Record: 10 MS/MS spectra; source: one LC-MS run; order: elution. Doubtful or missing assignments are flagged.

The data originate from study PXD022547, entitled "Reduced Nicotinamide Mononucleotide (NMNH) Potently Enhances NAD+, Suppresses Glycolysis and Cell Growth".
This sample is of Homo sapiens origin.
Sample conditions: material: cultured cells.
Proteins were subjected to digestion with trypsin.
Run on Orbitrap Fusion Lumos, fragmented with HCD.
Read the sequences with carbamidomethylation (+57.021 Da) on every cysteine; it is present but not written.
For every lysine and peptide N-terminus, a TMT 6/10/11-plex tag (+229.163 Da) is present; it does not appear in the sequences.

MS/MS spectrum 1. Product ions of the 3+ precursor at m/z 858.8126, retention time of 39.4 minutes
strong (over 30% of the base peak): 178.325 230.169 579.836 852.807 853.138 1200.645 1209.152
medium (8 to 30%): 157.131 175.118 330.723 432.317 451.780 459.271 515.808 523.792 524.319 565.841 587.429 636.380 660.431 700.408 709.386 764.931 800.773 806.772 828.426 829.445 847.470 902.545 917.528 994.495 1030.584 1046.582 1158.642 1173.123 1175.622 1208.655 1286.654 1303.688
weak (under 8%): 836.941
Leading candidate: KWEQQLQEEQEQKR
Confidence: near certain, 99%
Modifications: only the fixed ones; Formula: C104[13C]12H187N28[15N]3O34; Bond coverage: 10 of 13; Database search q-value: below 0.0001; Measured neutral mass: 2573.416 Da
Matched peaks:
parent-NH3^3 853.138
b5^2 579.836
b13^2 1200.645
intact tag 230.169
parent-H2O^3 852.807
y1 175.118
y5^2 459.271
b6^2 636.380
y6^2 523.792
b7^2 700.408
b1 587.429
y13^2 994.495
b4^2 515.808
b8^2 764.931
b3^2 451.780
y8 1303.688
b9^2 829.445
y6 1046.582
b3 902.545
y3^2 330.723
y11-NH3^2 828.426
y8-NH3 1286.654
y3 660.431
y7 1175.622
y5 917.528
y11^2 836.941

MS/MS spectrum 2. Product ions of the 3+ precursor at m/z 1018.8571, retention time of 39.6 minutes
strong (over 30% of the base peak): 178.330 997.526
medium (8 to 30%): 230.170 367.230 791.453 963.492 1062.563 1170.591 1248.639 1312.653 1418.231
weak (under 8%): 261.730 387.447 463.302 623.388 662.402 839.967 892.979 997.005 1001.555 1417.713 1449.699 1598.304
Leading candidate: HQGVM(ox)VGMGQKDSYVGDEAQSK
Confidence: toss-up, 45%
Lower-ranked matches: HQGVMVGM(ox)GQKDSYVGDEAQSK [toss-up, 40%]
The site of the modification is ambiguous.
Measured neutral mass: 3053.549 Da
Matched peaks, assuming the first:
parent-CH4SO^3 997.526
intact tag 230.170
y7 963.492
y10 1312.653
b1 367.230
y5 791.453
y8 1062.563
b14^2 997.005
y2 463.302
y12^2 892.979
y4 662.402

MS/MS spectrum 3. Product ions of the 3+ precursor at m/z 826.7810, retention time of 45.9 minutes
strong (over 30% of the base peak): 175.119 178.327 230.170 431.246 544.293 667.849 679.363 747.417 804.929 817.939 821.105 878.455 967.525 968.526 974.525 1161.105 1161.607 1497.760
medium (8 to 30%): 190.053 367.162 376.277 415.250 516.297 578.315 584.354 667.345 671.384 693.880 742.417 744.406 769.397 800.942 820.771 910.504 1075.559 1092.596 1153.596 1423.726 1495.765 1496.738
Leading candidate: GQEPQMKETIMNQEK
Confidence: near certain, 99%
Modifications: only the fixed ones; Formula: C97[13C]12H183N24[15N]3O33S2; Bond coverage: 8 of 14; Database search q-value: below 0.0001; Measured neutral mass: 2477.321 Da
Matched peaks:
intact tag 230.170
y6-NH3 974.525
b3 544.293
parent-NH3^3 821.105
y5 878.455
y4 747.417
b9^2 744.406
a3 516.297
b10^2 800.942
b8^2 693.880
y11-H2O^2 910.504
b2 415.250
b5 769.397
y1 376.277
y7-NH3 1075.559
y7 1092.596
parent-H2O^3 820.771

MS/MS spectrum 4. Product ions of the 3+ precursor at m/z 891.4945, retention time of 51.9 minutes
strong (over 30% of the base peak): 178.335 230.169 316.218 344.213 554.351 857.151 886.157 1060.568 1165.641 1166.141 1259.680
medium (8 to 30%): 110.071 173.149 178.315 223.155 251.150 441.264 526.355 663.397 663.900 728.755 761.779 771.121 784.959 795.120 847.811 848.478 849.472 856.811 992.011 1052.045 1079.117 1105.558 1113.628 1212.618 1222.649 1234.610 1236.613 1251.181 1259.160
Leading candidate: NPLPSKETIEQEKQAGES
Confidence: very likely, 90%
Modifications: only the fixed ones; Formula: C107[13C]12H197N26[15N]3O39; Bond coverage: 7 of 17; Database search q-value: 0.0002; Measured neutral mass: 2671.462 Da
Matched peaks:
intact tag 230.169
b1 344.213
b3 554.351
a1 316.218
y6 848.478
b8^2 13C 663.900
b8^2 663.397
y8 1105.558
b2 441.264
a3 526.355
y9 1234.610

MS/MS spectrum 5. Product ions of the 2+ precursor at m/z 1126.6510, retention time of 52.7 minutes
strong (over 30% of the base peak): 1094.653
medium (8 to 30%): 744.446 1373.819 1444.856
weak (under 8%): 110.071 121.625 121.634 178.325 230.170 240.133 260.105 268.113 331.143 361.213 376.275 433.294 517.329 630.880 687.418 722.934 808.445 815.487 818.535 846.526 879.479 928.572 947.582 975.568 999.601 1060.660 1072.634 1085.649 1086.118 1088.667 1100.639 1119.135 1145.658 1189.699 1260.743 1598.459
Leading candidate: MQKEITALAPSTM(ox)K
Confidence: near certain, 99%
Modifications: oxidation on M13; Formula: C90[13C]12H177N20[15N]3O28S2; Bond coverage: 9 of 13; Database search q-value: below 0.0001; Measured neutral mass: 2251.287 Da
Matched peaks:
parent-CH4SO^2 1094.653
y5-CH4SO 744.446
b9 1444.856
b8 1373.819
y5 808.445
intact tag 230.170
b7 1260.743
b4 975.568
y6-CH4SO 815.487
y1 376.275
b6 1189.699
y6 879.479
b5 1088.667
b8^2 687.418
y8-CH4SO 999.601
b9^2 722.934
a5 1060.660
y7-CH4SO 928.572
b3 846.526
a3 818.535
b1 361.213
b7^2 630.880

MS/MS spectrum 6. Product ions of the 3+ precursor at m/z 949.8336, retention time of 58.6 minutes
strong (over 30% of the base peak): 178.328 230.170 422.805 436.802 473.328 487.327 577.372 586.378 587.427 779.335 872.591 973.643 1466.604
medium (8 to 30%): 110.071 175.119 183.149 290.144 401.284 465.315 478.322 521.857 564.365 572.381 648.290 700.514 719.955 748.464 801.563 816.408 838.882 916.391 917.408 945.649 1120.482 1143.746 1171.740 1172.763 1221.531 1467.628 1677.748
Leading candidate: KLTATPTPLGGMTGFHMQTEDR
Confidence: near certain, 99%
Modifications: only the fixed ones; Formula: C118[13C]8H205N31[15N]2O37S2; Bond coverage: 16 of 21; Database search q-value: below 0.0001; Measured neutral mass: 2846.479 Da
Matched peaks:
b5^2 487.327
b5 973.643
b7^2 586.378
b4^2 436.802
y13 1466.604
b7-H2O^2 577.372
b4 872.591
y6 779.335
b1 587.427
intact tag 230.170
b5-H2O^2 478.322
y9 1120.482
b7 1171.740
y15^2 838.882
b3^2 401.284
y1 175.119
y7 916.391
y10 1221.531
y2 290.144
b2 700.514
a5 945.649
b3 801.563
Imm-H 110.071
a7 1143.746
b11^2 748.464
b10^2 719.955
y5 648.290

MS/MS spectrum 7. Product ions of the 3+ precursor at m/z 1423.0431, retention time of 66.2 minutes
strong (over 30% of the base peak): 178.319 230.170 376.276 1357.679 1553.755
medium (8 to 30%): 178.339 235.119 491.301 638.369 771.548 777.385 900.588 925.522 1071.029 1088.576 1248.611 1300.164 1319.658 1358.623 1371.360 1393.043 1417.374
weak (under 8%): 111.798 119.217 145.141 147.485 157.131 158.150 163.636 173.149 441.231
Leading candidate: LAKEYEATLEECCAKDDPHACYSTVFDK
Confidence: very likely, 90%
Modifications: only the fixed ones; Formula: C175[13C]16H296N40[15N]4O59S3; Bond coverage: 12 of 27; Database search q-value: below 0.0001; Measured neutral mass: 4266.107 Da
Matched peaks:
b17^2 1357.679
y1 376.276
intact tag 230.170
y11 1553.755
y3 638.369
b16^2 1300.164
y11^2 777.385
b4 900.588
y2 491.301
y7 1088.576
parent-NH3^3 1417.374
y8 1248.611
b3 771.548
y6 925.522
y14^2 1071.029
y9 1319.658
internal PH 235.119

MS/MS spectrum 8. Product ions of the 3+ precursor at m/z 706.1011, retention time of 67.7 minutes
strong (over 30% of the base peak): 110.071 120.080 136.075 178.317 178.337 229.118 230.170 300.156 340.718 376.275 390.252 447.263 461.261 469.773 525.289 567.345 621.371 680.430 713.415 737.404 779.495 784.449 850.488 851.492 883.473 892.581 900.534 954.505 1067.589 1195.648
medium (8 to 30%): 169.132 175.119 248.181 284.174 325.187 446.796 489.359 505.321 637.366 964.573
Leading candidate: ISHLVLPVQPENALK
Confidence: near certain, 99%
Modifications: only the fixed ones; Formula: C92[13C]8H168N22[15N]2O25; Bond coverage: 7 of 14; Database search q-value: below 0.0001; Measured neutral mass: 2115.281 Da
Matched peaks:
intact tag 230.170
Imm-H 110.071
y1 376.275
y6 900.534
b3 567.345
b11-NH3^2 713.415
b4^2 340.718
b5 779.495
b4 680.430
b6 892.581
b5^2 390.252
y2 489.359
b3^2 284.174
b6^2 446.796
internal PVQ 325.187

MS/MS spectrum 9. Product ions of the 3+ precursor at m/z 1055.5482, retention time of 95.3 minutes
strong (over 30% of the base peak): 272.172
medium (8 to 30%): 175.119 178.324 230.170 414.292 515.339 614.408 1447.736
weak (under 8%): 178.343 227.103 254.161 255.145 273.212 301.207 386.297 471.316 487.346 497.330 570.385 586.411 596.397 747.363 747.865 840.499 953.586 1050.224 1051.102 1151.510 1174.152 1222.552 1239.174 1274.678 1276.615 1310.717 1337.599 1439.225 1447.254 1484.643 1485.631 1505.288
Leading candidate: ALTVPELTQQVFDAKNMMAACDPR
Confidence: very likely, 90%
Modifications: only the fixed ones; Formula: C131[13C]8H228N34[15N]2O41S3; Bond coverage: 9 of 23; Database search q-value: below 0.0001; Measured neutral mass: 3163.623 Da
Matched peaks:
y2 272.172
b3 515.339
b4 614.408
y1 175.119
intact tag 230.170
b2 414.292
b1 301.207
b4-H2O 596.397
y2-NH3 255.145
y11^2 13C 747.865
b6 840.499
a4 586.411
b3-H2O 497.330
a1 273.212
y2-H2O 254.161
y11^2 747.363
internal PE 227.103
a2 386.297
b7 953.586
a3 487.346

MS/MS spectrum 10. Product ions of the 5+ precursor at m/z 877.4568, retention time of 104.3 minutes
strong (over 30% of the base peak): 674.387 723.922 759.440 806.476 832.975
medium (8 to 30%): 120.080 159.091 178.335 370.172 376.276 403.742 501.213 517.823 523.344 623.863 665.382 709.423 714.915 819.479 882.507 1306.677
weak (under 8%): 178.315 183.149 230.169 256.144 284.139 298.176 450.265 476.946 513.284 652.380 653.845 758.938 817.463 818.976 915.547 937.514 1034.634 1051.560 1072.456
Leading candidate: KIGYNPDTVAFVPISGWNGDNMLEPSANMPWFK
Confidence: very likely, 90%
Modifications: only the fixed ones; Formula: C194[13C]12H307N44[15N]3O54S2; Bond coverage: 14 of 32; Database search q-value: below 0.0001; Measured neutral mass: 4382.248 Da
Matched peaks:
b10^2 759.440
y4 806.476
b11^2 832.975
b9^2 723.922
b8^2 674.387
y2 523.344
b12^2 882.507
b7^2 623.863
y1 376.276
b8-H2O^2 665.382
Imm-F 120.080
internal PSAN 370.172
y3 709.423
y4^2 403.742
b9-H2O^2 714.915
y9 1306.677
b5^2 517.823
Imm-W 159.091
internal PSANM 501.213
b5 1034.634
intact tag 230.169
y6 1051.560
internal PW 284.139
y5 937.514
internal PW-CO 256.144
y9^2 653.845
internal PIS 298.176